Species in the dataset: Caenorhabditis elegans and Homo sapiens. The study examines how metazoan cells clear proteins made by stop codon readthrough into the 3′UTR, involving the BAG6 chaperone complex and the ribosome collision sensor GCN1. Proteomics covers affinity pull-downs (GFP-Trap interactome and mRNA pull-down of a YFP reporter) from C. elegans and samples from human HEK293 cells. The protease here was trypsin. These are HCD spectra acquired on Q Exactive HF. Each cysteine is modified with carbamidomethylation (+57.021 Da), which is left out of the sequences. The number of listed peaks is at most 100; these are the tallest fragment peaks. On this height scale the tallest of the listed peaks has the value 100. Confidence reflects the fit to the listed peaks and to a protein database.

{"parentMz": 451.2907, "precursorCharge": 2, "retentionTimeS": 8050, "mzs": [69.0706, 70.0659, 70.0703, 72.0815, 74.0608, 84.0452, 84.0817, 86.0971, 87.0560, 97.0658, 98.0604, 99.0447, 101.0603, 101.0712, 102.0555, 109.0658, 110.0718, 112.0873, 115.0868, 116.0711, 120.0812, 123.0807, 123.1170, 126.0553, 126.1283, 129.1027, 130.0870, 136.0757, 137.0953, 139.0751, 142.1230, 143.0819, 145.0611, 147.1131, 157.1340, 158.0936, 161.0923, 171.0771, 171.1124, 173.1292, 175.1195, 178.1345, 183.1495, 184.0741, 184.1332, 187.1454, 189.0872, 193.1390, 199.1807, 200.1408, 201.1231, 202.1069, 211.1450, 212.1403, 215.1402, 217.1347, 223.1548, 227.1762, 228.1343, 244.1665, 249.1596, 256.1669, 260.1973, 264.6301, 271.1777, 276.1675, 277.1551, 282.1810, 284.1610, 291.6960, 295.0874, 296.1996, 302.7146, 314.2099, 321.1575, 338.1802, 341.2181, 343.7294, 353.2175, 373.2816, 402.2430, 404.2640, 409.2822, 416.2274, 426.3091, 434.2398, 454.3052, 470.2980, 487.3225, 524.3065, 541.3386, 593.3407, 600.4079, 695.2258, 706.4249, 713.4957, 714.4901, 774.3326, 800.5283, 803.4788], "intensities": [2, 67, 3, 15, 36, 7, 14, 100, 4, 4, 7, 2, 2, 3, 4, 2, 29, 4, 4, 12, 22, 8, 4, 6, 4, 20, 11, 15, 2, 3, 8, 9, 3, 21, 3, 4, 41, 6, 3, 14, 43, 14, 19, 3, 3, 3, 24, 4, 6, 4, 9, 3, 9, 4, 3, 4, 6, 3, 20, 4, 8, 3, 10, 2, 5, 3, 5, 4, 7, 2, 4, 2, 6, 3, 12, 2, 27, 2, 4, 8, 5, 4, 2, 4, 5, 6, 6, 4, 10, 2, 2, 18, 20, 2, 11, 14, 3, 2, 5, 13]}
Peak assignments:
* 86.0971 = immonium L/I
* 161.0923 = a2
* 74.0608 = a1
* 341.2181 = int(LLN)
* 189.0872 = b2
* 147.1131 = y1
* 129.1027 = y1-H2O
* 600.4079 = y5
* 84.0817 = immonium K-NH3
* 713.4957 = y6
* 130.0870 = y1-NH3
* 260.1973 = y2
* 487.3225 = y4
* 373.2816 = y3
* 284.1610 = b3-H2O
* 454.3052 = int(LLNL)
* 171.0771 = b2-H2O
* 800.5283 = y7
* 470.2980 = y4-NH3
* 87.0560 = immonium N
* 244.1665 = y4²⁺
* 314.2099 = int(SLL)
* 296.1996 = int(SLL-H2O)
Suggested sequence: TSLLNLLK (0.99)
Modifications: none
Calculated monoisotopic mass: 900.5644 Da
Intensity explained: 41%
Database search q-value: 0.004
Residues whose order the peaks leave open: none